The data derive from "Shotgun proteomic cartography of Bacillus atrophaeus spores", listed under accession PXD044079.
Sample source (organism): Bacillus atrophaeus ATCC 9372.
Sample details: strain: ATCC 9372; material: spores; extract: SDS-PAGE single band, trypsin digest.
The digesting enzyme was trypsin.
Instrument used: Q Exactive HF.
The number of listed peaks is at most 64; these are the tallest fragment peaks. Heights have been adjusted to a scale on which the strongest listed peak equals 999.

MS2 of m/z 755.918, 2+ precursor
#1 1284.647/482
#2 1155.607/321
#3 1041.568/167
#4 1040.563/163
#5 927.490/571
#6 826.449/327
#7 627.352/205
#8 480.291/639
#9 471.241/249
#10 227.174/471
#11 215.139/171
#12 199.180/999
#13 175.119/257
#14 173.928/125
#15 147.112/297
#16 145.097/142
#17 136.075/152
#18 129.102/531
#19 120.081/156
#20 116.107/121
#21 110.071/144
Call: IIEDITAQFPHVK
P(correct): 99%
Mods: none
Molecular formula: C70H111N17O20
Calculated monoisotopic mass: 1509.8191 Da
Explained intensity: 88%
Bonds covered: 8 of 12
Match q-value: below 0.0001
Observed mass: 1509.821 Da
Peak labels:
#1 1284.647/482 (y(11))
#2 1155.607/321 (y(10))
#3 1041.568/167 (y(9)+i)
#4 1040.563/163 (y(9))
#5 927.490/571 (y(8))
#6 826.449/327 (y(7))
#7 627.352/205 (y(5))
#8 480.291/639 (y(4))
#9 471.241/249 (b(4))
#10 227.174/471 (b(2))
#11 215.139/171 (internal-IT)
#12 199.180/999 (a(2))
#13 175.119/257 (?)
#14 173.928/125 (?)
#15 147.112/297 (y(1))
#16 145.097/142 (?)
#17 136.075/152 (?)
#18 129.102/531 (y(1)-H2O)
#19 120.081/156 (imm. F)
#20 116.107/121 (?)
#21 110.071/144 (imm. H)